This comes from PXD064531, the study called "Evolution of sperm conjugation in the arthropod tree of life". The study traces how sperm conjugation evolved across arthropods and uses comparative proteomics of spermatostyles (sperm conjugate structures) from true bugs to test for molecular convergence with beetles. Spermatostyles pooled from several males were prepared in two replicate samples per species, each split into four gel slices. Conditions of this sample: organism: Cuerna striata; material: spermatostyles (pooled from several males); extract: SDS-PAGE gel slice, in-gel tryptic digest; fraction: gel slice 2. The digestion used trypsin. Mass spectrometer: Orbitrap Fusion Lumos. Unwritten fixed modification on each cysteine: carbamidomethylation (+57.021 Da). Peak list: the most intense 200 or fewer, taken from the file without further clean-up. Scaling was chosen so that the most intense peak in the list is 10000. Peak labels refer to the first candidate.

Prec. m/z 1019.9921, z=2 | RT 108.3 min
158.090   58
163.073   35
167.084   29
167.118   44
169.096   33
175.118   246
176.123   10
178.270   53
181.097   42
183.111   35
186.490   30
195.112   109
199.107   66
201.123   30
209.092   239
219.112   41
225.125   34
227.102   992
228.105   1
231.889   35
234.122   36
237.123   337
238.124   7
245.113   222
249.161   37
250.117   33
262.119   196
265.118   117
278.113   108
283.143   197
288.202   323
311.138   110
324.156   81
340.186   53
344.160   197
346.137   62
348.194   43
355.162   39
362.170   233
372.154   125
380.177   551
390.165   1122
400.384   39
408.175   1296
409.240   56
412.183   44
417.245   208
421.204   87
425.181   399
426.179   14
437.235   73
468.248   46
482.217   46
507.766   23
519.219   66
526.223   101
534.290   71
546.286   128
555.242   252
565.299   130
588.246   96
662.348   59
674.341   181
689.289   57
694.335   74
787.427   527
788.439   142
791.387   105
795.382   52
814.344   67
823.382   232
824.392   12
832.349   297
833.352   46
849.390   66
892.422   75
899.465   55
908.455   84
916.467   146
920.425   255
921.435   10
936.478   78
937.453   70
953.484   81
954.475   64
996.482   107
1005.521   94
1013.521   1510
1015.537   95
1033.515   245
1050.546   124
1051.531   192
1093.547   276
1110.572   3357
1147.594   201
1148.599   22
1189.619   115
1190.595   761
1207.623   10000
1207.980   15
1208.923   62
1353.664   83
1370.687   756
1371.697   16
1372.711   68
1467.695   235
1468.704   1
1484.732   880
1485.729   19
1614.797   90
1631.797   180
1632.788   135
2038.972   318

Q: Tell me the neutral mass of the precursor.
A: 2037.970 Da, calculated as (m/z − 1.00728) × 2.

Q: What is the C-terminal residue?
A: Arginine, written R.

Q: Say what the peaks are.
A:
175.118  y1
288.202  y2
417.245  y3
546.286  y4
674.341  y5
787.427  y6
916.467  y7
1013.521  y8
1110.572  y9
1207.623  y10
1370.687  y11
1484.732  y12
1631.797  y13
245.113  b2
408.175  b3
555.242  b4
832.349  b6
158.090  y1-NH3
1093.547  y9-NH3
1189.619  y10-H2O
1190.595  y10-NH3
1353.664  y11-NH3
1467.695  y12-NH3
227.102  b2-H2O
390.165  b3-H2O
814.344  b6-H2O
380.177  a3
2038.972  parent
167.118  PP-CO internal
195.112  PP internal
234.122  FN-CO internal
237.123  TY-CO internal
250.117  NY-CO internal
262.119  FN internal
265.118  TY internal
278.113  NY internal
283.143  YF-CO internal
311.138  YF internal
324.156  PPE internal
340.186  PEL internal
412.183  TYF internal
421.204  PPPE internal
425.181  YFN internal
437.235  PPEL internal
526.223  TYFN internal
534.290  PPPEL internal
565.299  PPELQ internal
588.246  YFNY internal
662.348  PPPELQ internal
694.335  PPELQE internal
176.123  y1 M+1
228.105  b2-H2O M+1
238.124  TY-CO internal M+1
833.352  b6 M+1
1371.697  y11 M+1
1468.704  y12-NH3 M+1
1485.729  y12 M+1
1632.788  y13 M+1

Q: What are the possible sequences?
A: [+42.0106]-TTYFNYPPPELQEELR (99%)

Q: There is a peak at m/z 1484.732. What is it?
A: m/z 1484.732 is identified as y12, representing the last 12 residues (NYPPPELQEELR), charge 1+.

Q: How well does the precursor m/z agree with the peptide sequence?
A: The calculated value is m/z 1019.9915, and the resulting error is +0.6 ppm.

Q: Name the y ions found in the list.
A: y1, y2, y3, y4, y5, y6, y7, y8, y9, y10, y11, y12 and y13.